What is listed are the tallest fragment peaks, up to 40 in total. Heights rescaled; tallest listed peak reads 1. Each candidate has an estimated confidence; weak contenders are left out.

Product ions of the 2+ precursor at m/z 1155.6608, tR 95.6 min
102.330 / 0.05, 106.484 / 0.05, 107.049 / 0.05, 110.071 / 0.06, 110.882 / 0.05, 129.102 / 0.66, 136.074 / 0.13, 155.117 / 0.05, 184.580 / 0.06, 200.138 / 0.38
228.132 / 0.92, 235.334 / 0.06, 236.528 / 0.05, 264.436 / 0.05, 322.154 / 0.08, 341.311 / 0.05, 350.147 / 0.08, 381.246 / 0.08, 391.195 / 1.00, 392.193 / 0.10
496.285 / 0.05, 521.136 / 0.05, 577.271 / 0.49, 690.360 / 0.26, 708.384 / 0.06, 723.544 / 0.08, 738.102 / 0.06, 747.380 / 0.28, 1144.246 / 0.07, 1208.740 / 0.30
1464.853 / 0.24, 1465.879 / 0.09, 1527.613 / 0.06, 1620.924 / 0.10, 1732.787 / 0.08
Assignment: (cam)-VAYWLGVGAQPTEPVLAILKK
Assignment confidence: 40%
Close rivals: another sequence or form, 60%
Neutral mass: 2309.307 Da
Fragment matches: [(129.10, "a1"), (136.07, "imm. Y"), (200.14, "a2"), (228.13, "b2"), (322.15, "int YW-CO"), (350.15, "int YW"), (381.25, "int PVLA"), (391.20, "b3"), (577.27, "b4"), (690.36, "b5"), (747.38, "b6"), (1208.74, "y11"), (1464.85, "y14"), (1620.92, "y16")]

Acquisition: The sample derives from Streptomyces coelicolor A3(2). The study tests whether the antibiotic-responsive transcription factor WblC (WhiB7) changes the protein composition of ribosomes during tetracycline stress in Streptomyces coelicolor. 70S ribosome fractions from untreated wild type, tetracycline-treated wild type and tetracycline-treated ΔwblC cells were compared by label-free quantitative proteomics. Sample details: strain: A3(2); material: 70S ribosome fraction; genotype: wild type; treatment: untreated. Proteolysis: trypsin. Fragmentation: HCD; instrument: Q Exactive.